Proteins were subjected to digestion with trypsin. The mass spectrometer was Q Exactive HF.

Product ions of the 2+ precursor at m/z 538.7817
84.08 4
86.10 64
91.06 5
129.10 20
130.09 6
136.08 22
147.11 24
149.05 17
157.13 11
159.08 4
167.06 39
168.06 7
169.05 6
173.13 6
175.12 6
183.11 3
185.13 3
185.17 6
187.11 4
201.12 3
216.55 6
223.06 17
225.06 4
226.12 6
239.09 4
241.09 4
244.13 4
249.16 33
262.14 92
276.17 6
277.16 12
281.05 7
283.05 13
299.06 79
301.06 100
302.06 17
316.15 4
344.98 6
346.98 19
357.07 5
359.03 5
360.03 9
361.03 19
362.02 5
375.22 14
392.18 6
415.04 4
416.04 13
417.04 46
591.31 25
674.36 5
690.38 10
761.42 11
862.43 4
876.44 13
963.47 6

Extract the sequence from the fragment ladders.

The 2+ precursor at m/z 538.7817 corresponds to a neutral mass of 1075.549 Da.

y ladder from the C-terminus, baseline water + proton = 19.018:
y1 175.12: +156.10 = R
y2 276.17: +101.05 = T
y? 591.31: +315.14 = a gap consistent with E + W
y? 690.38: +99.07 = V
y? 761.42: +71.04 = A
y? 876.44: +115.02 = D
y? 963.47: +87.03 = S
Final y -> MH+: 113.09 = L/I

The b-ion series, read from the N-terminus, with a start of 1.007 (one proton):
b2 201.12: +200.11 = a gap consistent with L/I + S, or T + V
b3 316.15: +115.03 = D

These steps get as far as LSDAV(315.14 Da)TR, leaving the gaps open. L is written for L/I.

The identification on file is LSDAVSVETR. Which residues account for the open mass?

315.14: SVE, 315.143 by calculation
Peptide mass: 1075.551 Da (calculated).

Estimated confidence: near certain
Fragment annotation: 86.10 -> imm. L/I | 173.13 -> a2 | 175.12 -> y1 | 183.11 -> b2-H2O | 201.12 -> b2 | 276.17 -> y2 | 316.15 -> b3 | 591.31 -> y5 | 690.38 -> y6 | 761.42 -> y7 | 876.44 -> y8 | 963.47 -> y9